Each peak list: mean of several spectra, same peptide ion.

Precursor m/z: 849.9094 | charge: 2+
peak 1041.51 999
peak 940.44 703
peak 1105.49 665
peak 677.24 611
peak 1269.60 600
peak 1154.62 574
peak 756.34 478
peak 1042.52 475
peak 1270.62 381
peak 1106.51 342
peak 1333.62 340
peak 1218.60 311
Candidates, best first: {"(+42.01)-ADHDLTALM(+15.99)AAQLDR": 0.60}
Fragment annotation:
| m/z | ion |
|---|---|
| 1105.49 | y10+ |
| 677.24 | b6-H2O+ |
| 1106.51 | y10+ iso1 |
| 1333.62 | y12+ |
| 1218.60 | y11+ |

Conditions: The sample was obtained from Zea mays. Fragmentation = HCD. Expect fragment mass errors of up to 0.5 m/z.